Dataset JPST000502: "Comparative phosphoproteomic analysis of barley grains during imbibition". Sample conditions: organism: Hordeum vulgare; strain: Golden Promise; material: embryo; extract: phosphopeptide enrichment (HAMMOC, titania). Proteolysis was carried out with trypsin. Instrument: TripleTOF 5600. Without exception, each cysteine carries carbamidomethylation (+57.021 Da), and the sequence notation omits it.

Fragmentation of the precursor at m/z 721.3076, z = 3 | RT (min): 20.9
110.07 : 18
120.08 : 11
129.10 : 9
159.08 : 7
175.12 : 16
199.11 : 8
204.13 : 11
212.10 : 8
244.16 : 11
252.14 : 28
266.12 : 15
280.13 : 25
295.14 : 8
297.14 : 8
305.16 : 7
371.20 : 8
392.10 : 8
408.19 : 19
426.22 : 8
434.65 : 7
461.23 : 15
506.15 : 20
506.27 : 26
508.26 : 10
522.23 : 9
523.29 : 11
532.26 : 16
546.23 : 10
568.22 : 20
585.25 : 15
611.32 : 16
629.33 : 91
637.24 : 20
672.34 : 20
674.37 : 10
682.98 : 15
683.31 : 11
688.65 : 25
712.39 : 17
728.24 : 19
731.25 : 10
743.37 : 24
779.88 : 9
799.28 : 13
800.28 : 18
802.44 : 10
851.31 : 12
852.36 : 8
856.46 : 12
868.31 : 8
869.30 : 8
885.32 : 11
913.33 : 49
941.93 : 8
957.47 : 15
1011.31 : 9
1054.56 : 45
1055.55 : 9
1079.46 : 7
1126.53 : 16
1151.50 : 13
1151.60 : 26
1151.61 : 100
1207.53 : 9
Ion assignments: y1-H2O at 129.10, y2 at 204.13, b3-H3PO4 at 280.13, int CCA at 392.10, b4-H3PO4 at 408.19, y5 at 461.23, int CCAN at 506.15, int PPTLN at 523.29, y6 at 532.26, b5-H3PO4 at 568.22, y7-H2O at 611.32, y7 at 629.33, p-H3PO4 3+ at 688.65, b6-H3PO4 at 728.24, y8 at 743.37, b7-H3PO4 at 799.28, y9 at 856.46, b8-H3PO4 at 913.33, b8 at 1011.31, y11 at 1054.56, y12 at 1151.60
Top hit: (ac)-AS(ph)PQCCANPPTLNPAAGEGK
Estimated confidence: near certain
Modifications: acetylation on the N-terminus and phosphorylation on S2
Calculated monoisotopic mass: 2160.8970 Da
Intensity explained: 44%
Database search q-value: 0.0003